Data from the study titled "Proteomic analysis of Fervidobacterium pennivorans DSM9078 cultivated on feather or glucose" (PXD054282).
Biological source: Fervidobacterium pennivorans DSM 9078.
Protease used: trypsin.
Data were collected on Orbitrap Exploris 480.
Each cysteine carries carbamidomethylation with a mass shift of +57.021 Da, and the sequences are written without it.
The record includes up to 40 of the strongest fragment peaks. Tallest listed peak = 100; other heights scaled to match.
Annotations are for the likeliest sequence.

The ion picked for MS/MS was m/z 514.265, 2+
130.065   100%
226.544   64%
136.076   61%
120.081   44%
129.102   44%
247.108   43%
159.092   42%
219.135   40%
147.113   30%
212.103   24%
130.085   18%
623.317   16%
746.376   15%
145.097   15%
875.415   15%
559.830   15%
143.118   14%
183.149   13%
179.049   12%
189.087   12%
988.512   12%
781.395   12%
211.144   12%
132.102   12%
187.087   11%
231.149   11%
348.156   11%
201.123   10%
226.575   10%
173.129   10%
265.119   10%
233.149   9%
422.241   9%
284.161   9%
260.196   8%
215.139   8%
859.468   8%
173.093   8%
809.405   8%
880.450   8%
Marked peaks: y2 (219.135), b5 (623.317), b6 (809.405), y2-H2O (201.123), imm F (120.081), imm W (159.092)
Sequence: KFAEFWTV
Match confidence: possible, 50%
Close rivals: none of these (possible, 50%)
Neutral mass: 1026.515 Da